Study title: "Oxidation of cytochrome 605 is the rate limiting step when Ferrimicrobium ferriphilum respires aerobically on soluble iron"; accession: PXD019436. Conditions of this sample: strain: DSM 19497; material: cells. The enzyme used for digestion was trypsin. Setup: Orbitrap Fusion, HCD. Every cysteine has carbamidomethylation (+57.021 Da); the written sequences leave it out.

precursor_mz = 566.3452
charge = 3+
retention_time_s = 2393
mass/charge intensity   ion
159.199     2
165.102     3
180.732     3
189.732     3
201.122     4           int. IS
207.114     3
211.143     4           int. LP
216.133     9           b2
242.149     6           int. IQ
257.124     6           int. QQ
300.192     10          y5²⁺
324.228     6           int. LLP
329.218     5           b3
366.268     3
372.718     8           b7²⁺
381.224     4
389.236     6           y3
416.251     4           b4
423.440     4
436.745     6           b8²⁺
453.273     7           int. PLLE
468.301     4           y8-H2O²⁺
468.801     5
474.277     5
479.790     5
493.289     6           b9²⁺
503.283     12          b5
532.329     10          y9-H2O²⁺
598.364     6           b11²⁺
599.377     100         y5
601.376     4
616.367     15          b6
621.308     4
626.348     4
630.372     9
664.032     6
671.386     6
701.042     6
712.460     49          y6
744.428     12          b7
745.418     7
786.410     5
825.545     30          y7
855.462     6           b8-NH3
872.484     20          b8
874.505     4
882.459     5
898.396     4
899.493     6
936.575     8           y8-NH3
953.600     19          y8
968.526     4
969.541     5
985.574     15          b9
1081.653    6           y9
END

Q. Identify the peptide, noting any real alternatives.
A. SKISSIQQLLPLLEK, firm

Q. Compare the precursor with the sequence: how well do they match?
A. Calculated m/z: 566.3451; error: +0.2 ppm.

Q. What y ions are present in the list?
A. y3, y5, y6, y7, y8 and y9.

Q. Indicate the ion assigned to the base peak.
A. Peak at m/z 599.377, assigned y5: the last 5 residues (PLLEK), charge 1+.